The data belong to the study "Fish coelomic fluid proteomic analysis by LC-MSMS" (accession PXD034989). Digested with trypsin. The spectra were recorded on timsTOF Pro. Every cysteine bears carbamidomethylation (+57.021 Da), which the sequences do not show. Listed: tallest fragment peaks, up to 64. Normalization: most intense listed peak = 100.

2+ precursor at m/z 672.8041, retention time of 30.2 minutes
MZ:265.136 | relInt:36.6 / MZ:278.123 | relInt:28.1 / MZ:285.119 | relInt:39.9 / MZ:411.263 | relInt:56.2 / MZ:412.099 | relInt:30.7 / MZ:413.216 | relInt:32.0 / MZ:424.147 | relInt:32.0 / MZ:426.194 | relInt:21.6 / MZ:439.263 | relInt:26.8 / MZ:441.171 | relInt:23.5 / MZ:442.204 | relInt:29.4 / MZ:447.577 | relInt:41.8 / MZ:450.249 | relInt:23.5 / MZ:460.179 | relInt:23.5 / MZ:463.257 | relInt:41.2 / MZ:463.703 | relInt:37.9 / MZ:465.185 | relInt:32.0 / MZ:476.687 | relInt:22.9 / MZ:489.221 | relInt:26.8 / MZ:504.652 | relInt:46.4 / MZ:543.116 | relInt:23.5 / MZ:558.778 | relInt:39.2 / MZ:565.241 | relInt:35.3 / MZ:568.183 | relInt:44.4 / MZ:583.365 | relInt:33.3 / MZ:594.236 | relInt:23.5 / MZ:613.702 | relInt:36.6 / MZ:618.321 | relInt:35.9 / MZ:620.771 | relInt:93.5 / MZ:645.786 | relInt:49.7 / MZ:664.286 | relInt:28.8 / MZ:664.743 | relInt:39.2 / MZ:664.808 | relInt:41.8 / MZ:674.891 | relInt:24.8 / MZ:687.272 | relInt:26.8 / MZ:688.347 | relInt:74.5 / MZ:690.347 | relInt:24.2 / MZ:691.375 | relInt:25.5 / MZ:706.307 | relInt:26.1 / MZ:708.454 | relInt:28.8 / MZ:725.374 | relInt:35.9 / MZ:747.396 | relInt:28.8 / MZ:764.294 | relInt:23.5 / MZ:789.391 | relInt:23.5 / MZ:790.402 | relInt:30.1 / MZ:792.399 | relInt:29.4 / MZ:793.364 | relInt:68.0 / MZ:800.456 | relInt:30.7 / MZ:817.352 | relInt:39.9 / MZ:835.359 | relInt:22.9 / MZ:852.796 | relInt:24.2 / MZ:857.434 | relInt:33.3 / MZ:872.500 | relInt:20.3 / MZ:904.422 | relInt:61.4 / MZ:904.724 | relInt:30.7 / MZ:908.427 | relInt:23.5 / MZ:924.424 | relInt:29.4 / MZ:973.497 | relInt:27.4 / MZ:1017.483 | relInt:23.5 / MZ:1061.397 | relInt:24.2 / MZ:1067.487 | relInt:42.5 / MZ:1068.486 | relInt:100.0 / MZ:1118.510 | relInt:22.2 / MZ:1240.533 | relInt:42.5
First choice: NYYDTPEEVSK
Estimated probability: 90%
Modified residues: none; Error: +4.1 ppm; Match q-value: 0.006; Measured neutral mass: 1343.594 Da
Ion assignments:
b3-NH3	424.147
b3	441.171
precursor-NH3^2	664.286
y6	688.347
y7	789.391
y8	904.422
y9	1067.487